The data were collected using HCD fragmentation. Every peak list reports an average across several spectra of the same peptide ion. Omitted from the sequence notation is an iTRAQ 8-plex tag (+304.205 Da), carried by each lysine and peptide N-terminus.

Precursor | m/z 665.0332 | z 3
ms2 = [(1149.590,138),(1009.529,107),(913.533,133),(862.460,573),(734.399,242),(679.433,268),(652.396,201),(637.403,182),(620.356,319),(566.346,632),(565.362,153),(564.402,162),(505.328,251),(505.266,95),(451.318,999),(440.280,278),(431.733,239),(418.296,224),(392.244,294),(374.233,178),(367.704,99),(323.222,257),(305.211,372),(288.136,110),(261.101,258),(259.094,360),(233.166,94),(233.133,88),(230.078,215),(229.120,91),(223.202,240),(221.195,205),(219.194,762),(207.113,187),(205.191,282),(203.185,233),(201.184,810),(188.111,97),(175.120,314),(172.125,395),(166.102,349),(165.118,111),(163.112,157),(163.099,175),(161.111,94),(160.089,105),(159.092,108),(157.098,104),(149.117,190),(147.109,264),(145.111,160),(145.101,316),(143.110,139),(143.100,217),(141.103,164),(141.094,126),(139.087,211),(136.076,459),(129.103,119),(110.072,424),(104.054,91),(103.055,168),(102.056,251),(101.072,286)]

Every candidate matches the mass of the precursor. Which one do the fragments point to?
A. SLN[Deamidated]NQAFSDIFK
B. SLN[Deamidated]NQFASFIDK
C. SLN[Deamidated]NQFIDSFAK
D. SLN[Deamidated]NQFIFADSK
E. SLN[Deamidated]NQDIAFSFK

Candidate B.

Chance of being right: 95%
Peak annotations:
451.318,y1+
566.346,y2+
679.433,y3+
913.533,y5+
392.244,b1+
505.328,b2+
620.356,b3+
734.399,b4+
862.460,b5+
1009.529,b6+
1149.590,b8-H2O+
101.072,imm. Q
305.211,cleaved tag